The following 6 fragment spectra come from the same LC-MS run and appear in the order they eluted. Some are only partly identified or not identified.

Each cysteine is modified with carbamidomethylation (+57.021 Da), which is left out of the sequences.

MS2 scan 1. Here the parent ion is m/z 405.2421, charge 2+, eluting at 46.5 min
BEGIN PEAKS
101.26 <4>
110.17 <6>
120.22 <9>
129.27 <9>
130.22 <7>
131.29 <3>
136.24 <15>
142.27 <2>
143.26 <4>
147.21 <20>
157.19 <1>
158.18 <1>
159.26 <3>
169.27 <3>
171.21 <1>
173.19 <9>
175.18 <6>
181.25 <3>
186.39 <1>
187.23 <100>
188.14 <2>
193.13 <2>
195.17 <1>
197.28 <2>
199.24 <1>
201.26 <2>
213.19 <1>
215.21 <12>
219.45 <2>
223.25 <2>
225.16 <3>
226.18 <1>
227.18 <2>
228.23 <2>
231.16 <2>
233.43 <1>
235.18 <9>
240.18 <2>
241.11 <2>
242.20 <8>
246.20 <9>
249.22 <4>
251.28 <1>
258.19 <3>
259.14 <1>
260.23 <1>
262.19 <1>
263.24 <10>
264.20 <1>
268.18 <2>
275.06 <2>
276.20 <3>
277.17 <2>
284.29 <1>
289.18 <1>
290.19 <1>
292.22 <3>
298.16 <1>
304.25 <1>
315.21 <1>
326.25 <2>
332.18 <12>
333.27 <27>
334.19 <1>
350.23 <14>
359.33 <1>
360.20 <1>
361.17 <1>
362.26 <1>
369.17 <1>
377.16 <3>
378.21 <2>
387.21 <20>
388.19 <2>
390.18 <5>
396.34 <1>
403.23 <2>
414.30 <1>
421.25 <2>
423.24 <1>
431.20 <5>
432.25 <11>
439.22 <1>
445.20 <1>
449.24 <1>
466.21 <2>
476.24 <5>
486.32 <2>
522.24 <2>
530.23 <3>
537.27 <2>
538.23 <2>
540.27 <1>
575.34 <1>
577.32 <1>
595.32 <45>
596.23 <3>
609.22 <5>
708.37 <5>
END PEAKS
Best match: TLYVSVK (probable, 95%)
Chemical formula: C38H64N8O11
Theoretical neutral mass: 808.4695 Da
Matched intensity: 52%
Order taken from the database: none
Peaks accounted for:
- 147.21: y1 +K
- 246.20: y2 +V
- 333.27: y3 +S
- 432.25: y4 +V
- 595.32: y5 +Y
- 708.37: y6 +L
- 215.21: b2 +TL
- 129.27: y1-H2O
- 187.23: a2
- 350.23: a3
- 136.24: immonium Y
- 596.23: y5 iso1

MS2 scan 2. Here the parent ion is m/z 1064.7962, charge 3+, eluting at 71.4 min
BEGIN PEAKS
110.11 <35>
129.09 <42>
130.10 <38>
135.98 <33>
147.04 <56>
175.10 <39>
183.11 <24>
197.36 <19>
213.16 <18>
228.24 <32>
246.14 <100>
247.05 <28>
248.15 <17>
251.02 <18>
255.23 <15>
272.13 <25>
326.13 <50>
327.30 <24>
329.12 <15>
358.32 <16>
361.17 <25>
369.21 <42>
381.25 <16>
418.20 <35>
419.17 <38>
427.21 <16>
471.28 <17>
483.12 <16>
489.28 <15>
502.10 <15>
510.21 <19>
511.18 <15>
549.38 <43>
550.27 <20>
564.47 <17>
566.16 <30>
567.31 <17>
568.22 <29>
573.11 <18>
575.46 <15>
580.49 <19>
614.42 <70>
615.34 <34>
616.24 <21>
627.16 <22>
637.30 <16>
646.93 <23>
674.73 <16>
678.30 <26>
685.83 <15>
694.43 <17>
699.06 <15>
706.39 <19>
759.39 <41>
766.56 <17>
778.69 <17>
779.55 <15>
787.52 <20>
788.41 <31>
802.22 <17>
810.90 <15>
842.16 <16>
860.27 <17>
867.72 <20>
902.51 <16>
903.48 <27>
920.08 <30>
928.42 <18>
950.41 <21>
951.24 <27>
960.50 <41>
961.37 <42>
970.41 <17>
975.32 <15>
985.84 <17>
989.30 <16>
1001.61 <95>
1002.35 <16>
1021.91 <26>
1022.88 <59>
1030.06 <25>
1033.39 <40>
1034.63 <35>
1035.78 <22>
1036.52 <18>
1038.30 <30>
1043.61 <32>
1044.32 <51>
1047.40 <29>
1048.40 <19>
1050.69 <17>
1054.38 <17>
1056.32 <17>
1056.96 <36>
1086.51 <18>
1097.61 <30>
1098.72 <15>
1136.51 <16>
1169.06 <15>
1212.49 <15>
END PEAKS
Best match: no peptide assigned

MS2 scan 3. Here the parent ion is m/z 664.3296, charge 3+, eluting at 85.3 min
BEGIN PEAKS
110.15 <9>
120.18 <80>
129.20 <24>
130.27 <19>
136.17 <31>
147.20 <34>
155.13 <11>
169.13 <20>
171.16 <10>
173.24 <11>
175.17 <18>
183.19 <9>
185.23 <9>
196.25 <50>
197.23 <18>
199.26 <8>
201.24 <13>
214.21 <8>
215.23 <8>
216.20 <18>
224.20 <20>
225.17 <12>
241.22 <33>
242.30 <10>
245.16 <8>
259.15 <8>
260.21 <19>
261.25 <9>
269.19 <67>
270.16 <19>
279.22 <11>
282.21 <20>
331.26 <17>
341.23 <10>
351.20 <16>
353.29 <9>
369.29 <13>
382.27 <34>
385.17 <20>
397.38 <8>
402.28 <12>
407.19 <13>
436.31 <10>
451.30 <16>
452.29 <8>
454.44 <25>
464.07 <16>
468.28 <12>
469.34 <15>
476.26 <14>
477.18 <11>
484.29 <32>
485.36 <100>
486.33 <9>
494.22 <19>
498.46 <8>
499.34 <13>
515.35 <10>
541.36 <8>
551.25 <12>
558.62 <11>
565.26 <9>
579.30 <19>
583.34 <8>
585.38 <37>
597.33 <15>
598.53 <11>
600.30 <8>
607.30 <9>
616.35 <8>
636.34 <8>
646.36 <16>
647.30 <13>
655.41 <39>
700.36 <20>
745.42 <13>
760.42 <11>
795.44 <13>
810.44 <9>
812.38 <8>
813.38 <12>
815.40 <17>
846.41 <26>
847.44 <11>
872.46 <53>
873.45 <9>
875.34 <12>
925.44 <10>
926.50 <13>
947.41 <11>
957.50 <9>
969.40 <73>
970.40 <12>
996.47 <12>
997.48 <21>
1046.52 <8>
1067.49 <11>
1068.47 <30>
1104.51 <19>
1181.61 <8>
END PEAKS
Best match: [Gln->pyro-Glu]-QLLM[Oxidation]MSGFDRYYQIVK (unlikely, 20%); or [Gln->pyro-Glu]-QLLMM[Oxidation]SGFDRYYQIVK (unlikely, 15%)
Localization is not certain.
Peaks accounted for for the leading candidate:
- 147.20: y1 +K
- 813.38: y6
- 969.40: y7 +R
- 485.36: b4
- 760.42: b7 +MSG
- 454.44: b8²⁺ +F
- 129.20: y1-H2O
- 469.34: y4-H2O
- 468.28: b4-NH3
- 616.35: b5 or y9²⁺
- 120.18: immonium F
- 136.17: immonium Y
- 486.33: b4 iso1
- 970.40: y7 iso1

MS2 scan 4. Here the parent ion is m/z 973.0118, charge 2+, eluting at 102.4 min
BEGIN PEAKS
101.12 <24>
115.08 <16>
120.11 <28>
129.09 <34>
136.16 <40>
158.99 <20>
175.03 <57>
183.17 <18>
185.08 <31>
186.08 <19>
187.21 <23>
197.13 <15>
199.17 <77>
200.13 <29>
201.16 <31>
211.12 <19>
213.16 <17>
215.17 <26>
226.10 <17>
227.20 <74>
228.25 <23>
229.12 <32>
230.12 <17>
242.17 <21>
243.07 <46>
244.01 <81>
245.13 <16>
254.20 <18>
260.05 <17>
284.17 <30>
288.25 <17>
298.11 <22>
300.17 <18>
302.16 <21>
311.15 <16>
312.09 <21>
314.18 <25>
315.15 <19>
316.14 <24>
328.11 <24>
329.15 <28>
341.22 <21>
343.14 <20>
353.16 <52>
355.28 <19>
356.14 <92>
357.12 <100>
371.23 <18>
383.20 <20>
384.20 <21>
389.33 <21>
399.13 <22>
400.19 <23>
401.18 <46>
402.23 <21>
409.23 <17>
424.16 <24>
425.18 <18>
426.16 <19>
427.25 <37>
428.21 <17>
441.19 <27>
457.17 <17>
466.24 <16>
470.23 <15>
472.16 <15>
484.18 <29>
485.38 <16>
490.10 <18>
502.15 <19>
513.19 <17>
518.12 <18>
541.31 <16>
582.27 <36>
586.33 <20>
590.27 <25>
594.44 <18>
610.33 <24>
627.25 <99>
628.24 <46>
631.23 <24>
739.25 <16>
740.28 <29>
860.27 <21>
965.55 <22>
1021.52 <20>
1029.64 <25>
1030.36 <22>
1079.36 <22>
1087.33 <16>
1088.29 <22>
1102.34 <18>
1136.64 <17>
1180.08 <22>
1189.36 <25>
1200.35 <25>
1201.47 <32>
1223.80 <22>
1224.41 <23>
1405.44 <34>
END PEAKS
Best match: none found

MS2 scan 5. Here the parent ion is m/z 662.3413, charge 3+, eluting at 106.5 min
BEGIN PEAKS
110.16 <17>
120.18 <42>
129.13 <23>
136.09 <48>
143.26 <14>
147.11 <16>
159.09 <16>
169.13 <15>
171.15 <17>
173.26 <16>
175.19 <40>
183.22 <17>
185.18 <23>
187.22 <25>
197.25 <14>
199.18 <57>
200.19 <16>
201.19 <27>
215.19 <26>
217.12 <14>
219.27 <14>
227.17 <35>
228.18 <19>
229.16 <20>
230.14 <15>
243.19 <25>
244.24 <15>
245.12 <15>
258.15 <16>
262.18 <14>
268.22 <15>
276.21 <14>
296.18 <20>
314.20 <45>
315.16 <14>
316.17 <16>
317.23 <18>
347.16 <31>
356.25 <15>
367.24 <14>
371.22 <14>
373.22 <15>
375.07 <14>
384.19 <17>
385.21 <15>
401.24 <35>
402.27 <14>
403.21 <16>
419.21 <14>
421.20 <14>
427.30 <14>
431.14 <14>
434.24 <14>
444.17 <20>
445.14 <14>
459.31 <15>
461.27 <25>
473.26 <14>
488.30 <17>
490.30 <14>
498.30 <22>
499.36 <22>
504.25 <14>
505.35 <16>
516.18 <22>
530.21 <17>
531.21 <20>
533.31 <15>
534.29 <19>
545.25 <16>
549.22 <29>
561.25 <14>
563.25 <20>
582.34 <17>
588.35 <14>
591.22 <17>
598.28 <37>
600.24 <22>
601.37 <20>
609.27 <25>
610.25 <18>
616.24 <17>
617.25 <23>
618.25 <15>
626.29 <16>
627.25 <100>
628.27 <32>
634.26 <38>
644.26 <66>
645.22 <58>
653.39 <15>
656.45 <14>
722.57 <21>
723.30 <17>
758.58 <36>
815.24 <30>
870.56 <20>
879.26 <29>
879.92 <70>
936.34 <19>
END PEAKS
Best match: no confident match

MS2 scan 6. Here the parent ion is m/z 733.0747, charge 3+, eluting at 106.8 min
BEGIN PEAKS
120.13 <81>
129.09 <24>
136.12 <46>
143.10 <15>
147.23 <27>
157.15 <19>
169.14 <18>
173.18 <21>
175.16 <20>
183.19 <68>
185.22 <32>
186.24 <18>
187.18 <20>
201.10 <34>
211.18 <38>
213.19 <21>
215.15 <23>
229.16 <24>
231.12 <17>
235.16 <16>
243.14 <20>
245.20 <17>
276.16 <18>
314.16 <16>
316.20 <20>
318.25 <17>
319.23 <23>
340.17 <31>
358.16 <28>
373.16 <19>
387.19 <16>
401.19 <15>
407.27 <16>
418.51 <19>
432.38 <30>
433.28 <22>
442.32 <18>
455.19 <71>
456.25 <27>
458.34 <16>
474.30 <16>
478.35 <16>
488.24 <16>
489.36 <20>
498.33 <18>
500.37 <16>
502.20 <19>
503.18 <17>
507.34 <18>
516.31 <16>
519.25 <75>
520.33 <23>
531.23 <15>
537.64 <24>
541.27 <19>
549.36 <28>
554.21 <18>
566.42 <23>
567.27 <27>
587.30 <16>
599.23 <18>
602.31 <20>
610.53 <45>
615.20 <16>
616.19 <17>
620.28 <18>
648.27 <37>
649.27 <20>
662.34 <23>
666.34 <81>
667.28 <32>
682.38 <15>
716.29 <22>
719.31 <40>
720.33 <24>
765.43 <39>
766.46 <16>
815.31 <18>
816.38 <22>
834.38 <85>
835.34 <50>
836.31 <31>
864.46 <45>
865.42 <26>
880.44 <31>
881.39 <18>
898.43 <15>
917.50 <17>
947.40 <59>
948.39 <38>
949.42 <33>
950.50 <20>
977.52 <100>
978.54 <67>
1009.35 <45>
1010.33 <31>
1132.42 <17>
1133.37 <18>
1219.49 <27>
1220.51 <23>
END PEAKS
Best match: unassigned

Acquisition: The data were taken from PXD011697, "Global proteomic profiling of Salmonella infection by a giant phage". The sample was obtained from Salmonella phage SPN3US. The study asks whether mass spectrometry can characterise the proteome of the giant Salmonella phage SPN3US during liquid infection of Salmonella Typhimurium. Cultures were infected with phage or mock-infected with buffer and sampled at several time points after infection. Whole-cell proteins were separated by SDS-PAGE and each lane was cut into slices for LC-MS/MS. Experimental condition: material: cells; medium: M9CA medium with glucose. enzyme=trypsin. The data come from Orbitrap Fusion Lumos. Fragment tolerance: 0.5 m/z.